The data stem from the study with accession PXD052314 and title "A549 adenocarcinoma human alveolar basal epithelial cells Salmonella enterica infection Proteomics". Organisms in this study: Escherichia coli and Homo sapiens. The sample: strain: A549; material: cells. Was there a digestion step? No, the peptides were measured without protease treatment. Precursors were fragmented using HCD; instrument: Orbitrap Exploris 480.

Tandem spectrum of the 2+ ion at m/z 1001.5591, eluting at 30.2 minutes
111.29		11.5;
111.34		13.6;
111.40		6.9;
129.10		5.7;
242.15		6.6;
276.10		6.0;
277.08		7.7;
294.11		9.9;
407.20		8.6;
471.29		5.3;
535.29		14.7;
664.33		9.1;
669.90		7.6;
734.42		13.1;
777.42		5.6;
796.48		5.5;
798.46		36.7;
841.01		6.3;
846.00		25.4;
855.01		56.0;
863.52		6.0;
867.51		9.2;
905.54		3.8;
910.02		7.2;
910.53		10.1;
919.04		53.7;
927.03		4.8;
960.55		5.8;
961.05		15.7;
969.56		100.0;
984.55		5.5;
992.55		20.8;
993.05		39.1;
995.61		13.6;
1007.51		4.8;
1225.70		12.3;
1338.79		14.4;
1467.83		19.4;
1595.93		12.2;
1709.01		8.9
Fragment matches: 294.11 [y2] | 407.20 [y3] | 535.29 [y4] | 664.33 [y5] | 777.42 [y6] | 1007.51 [y8] | 242.15 [b3] | 796.48 [b8] | 867.51 [b9] | 995.61 [b10] | 1225.70 [b12] | 1338.79 [b13] | 669.90 [b13²⁺] | 1467.83 [b14] | 734.42 [b14²⁺] | 1595.93 [b15] | 798.46 [b15²⁺] | 1709.01 [b16] | 855.01 [b16²⁺] | 919.04 [b17²⁺] | 276.10 [y2-H2O] | 277.08 [y2-NH3] | 471.29 [y4-CH4SO] | 846.00 [b16-H2O²⁺] | 910.02 [b17-H2O²⁺] | 910.53 [b17-NH3²⁺] | 969.56 [precursor-CH4SO²⁺] | 992.55 [precursor-H2O²⁺] | 993.05 [precursor-NH3²⁺]
Hits:
* AIGKARQAAKTEIEKLQM(ox) (confidence 99%)
PTMs: oxidation on M18 | Elemental formula: C85H152N26O27S | Intensity explained: 86% | Backbone bonds with an ion: 10 of 17 | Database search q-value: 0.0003 | Source protein: Proteasome subunit alpha type-3 (PSMA3, P25788) | Measured neutral mass: 2001.104 Da